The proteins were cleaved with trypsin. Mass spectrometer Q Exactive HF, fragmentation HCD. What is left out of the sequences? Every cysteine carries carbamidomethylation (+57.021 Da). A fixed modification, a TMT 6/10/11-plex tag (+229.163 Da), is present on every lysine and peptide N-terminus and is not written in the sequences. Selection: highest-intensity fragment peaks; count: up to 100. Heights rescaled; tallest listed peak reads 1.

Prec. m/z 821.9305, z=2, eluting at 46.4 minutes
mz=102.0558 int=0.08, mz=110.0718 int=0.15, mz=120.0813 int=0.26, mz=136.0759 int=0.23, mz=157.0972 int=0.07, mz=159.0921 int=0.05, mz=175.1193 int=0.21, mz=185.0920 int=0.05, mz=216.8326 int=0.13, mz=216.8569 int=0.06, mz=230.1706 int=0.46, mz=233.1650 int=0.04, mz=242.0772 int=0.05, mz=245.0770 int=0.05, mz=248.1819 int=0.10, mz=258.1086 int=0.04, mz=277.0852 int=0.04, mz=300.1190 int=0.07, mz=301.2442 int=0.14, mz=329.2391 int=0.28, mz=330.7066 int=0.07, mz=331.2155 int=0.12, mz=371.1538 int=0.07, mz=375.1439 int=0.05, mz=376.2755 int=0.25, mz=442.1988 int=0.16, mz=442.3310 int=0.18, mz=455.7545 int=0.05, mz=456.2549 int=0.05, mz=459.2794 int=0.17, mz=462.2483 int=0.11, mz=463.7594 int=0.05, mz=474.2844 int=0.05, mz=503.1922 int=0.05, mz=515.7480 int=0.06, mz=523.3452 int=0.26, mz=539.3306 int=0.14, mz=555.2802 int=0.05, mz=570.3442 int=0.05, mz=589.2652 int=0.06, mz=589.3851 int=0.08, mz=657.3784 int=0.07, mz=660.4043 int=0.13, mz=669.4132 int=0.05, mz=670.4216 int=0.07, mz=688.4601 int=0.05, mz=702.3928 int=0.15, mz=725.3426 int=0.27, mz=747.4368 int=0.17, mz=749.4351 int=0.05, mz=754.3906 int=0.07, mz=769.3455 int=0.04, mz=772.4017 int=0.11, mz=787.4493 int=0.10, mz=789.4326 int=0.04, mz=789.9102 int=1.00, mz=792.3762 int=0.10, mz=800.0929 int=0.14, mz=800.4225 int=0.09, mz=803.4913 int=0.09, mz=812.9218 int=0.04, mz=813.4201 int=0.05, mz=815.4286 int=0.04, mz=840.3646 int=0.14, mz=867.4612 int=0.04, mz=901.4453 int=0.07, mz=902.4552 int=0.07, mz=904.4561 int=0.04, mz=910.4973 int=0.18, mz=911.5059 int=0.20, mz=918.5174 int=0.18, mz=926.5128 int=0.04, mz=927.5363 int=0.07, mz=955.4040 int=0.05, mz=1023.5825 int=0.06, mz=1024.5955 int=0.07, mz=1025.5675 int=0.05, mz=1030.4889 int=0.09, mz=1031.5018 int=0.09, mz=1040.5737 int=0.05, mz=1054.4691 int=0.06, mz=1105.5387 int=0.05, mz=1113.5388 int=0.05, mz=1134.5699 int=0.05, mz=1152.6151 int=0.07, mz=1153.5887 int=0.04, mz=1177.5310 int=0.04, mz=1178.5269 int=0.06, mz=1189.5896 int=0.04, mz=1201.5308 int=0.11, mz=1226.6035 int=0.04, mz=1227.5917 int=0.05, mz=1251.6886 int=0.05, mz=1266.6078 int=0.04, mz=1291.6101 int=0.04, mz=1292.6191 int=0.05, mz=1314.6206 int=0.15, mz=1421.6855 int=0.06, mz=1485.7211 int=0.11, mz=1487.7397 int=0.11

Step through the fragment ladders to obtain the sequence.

Neutral mass 1641.846 Da (precursor m/z 821.9305, 2+).

y series, reading in from the C-terminus, initial value water plus a proton (19.018):
y1 175.1193: +156.1015 = R
y(n) 725.3426: +550.2233 = a gap, left open
y(n) 840.3646: +115.0220 = D
y(n) 955.4040: +115.0394 = D
y(n) 1054.4691: +99.0651 = V
y(n) 1201.5308: +147.0617 = F
y(n) 1314.6206: +113.0898 = L/I
Intact peptide (MH+) less the final y ion: 328.23 = V with the terminal +229.16

For the b series, read from the N-terminus and start from a proton (1.007):
b1 329.2391: +328.2318 = V with the terminal +229.16
b2 442.3310: +113.0919 = L/I
b3 589.3851: +147.0541 = F
b4 688.4601: +99.0750 = V
b5 803.4913: +115.0312 = D
b6 918.5174: +115.0261 = D
b8 1152.6151: +234.0977 = a gap that fits A + Y, or F + S, or H + P (order open)
b9 1251.6886: +99.0735 = V
MH+ less water exceeds the last b ion by 373.15, corresponding to a gap, left open

From b 1251.6886, y 175.1193 and the neutral mass: 217.05 = a gap that fits C(+57.02) + G (order open)

That gives VLFVDD<234.0977>V<217.05>R; these steps do not settle the rest. Leu and Ile weigh the same, so both are written L.

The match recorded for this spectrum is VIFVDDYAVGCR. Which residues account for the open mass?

234.0977: YA, 234.100 by calculation
217.05: GC[Carbamidomethyl], 217.052 by calculation
Calculated mass 1641.839 Da; observed 1641.846 Da.

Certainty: high
Peaks accounted for: {"175.1193": "y1", "725.3426": "y6", "840.3646": "y7", "955.4040": "y8", "1054.4691": "y9", "1201.5308": "y10", "1314.6206": "y11", "329.2391": "b1", "442.3310": "b2", "589.3851": "b3", "688.4601": "b4", "803.4913": "b5", "918.5174": "b6", "1152.6151": "b8", "1251.6886": "b9", "375.1439": "y3-NH3", "301.2442": "a1", "812.9218": "precursor-H2O 2+", "813.4201": "precursor-NH3 2+", "120.0813": "imm(F)", "136.0759": "imm(Y)", "230.1706": "tag ion"}
Likely also present: TQPTDEEM[Oxidation]LFIYSHFK [z=3] - y1 376.2755, b2 459.2794, y2 523.3452, b4 657.3784, y3 660.4043, y4 747.4368, b5 772.4017, b6 901.4453, y5 910.4973, y6 1023.5825, b7 1030.4889, b8 1177.5310